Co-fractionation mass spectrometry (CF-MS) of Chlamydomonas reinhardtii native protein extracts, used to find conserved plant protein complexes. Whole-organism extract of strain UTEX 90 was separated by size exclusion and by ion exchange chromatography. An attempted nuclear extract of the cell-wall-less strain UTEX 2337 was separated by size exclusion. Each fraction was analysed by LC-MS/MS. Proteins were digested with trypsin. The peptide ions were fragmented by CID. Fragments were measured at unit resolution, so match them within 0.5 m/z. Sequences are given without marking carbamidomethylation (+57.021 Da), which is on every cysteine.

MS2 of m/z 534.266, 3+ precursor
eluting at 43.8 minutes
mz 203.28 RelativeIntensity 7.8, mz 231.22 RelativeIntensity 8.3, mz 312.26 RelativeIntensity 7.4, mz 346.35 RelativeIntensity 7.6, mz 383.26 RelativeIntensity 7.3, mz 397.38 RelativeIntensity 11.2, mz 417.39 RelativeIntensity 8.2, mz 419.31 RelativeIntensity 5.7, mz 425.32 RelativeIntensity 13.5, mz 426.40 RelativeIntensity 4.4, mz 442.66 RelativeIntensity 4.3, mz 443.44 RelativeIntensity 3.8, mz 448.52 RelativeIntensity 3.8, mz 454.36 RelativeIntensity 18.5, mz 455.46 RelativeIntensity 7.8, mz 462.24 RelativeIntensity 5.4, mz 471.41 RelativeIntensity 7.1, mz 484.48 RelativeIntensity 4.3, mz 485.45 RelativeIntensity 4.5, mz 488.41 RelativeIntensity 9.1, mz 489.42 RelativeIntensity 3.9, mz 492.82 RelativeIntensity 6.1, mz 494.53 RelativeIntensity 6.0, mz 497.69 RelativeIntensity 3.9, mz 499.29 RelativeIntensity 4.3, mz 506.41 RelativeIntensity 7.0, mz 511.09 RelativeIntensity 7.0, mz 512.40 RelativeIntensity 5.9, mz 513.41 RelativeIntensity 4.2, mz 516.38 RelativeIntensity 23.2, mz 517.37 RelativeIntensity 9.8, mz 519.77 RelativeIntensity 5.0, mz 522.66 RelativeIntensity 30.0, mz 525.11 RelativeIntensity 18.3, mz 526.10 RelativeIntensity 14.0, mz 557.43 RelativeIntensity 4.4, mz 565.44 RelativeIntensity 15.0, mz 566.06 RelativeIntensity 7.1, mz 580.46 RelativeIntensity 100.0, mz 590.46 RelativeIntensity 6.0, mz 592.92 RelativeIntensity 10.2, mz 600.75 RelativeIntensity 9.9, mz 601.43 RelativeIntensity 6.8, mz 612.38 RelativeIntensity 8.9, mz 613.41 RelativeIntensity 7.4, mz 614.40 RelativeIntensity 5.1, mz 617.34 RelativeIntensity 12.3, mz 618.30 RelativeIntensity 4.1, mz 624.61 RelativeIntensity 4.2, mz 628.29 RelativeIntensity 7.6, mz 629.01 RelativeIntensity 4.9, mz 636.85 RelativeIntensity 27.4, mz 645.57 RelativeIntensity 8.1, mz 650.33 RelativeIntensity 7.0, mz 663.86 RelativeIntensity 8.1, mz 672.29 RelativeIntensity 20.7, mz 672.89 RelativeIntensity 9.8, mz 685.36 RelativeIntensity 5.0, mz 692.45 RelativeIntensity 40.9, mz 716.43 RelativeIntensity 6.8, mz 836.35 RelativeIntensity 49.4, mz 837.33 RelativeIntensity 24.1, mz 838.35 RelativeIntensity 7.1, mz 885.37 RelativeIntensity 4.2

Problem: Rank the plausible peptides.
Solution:
* EAEAAAAAAEVEAAAQK	0.99

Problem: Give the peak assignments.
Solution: 346.35 y3; 417.39 y4; 488.41 y5; 617.34 y6; 716.43 y7; 494.53 y10^2+; 565.44 y12^2+; 600.75 y13^2+; 685.36 b8; 885.37 b10; 592.92 b13^2+; 663.86 b15^2+; 312.26 b3-H2O; 383.26 b4-H2O; 454.36 b5-H2O; 455.46 b5-H2O 13C; 489.42 y5 13C; 618.30 y6 13C

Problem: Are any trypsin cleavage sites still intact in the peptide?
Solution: No missed sites.

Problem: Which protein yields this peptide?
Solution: FAD-binding FR-type domain-containing protein (CHLRE_01g005950v5, A0A2K3E568), residues 380 to 396.

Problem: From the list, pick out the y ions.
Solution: y3, y4, y5, y6, y7, y10, y12 and y13.